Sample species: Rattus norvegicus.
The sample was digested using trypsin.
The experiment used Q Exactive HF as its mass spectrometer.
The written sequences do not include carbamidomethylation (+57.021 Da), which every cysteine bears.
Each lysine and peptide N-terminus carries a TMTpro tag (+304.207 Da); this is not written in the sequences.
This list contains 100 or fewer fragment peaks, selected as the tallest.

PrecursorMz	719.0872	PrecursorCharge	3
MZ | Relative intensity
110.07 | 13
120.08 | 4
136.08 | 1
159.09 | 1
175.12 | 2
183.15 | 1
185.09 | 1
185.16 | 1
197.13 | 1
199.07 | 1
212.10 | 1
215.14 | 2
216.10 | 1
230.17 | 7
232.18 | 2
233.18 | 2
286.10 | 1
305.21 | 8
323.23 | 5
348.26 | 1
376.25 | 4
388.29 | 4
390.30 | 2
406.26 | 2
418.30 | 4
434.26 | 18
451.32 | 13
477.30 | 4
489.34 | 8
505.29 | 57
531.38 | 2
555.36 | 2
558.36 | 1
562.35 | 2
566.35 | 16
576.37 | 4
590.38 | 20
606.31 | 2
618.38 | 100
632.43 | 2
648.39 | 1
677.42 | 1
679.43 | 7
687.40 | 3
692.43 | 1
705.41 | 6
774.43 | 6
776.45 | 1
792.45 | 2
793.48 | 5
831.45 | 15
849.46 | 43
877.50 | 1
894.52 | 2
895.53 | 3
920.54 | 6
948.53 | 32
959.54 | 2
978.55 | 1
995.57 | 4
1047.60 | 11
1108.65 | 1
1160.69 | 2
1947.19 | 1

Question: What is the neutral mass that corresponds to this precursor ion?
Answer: 2154.240 Da; that is (m/z − 1.00728) times 3.

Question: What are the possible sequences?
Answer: {"AISESGVVLTTNLDK": "firm"}

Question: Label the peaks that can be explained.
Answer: {"451.32": "y1", "566.35": "y2", "679.43": "y3", "793.48": "y4", "894.52": "y5", "995.57": "y6", "1108.65": "y7", "376.25": "b1", "489.34": "b2", "576.37": "b3", "705.41": "b4", "792.45": "b5", "849.46": "b6", "948.53": "b7", "1047.60": "b8", "1160.69": "b9", "776.45": "y4-NH3", "877.50": "y5-NH3", "978.55": "y6-NH3", "558.36": "b3-H2O", "687.40": "b4-H2O", "774.43": "b5-H2O", "831.45": "b6-H2O", "348.26": "a1", "677.42": "a4", "920.54": "a7", "305.21": "whole tag"}

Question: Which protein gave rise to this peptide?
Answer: Carboxylesterase 1C (Ces1c, P10959), residues 243 to 257.

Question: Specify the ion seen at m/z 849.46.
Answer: The identity of the m/z 849.46 peak is b6: the first 6 residues (AISESG), charge 1+.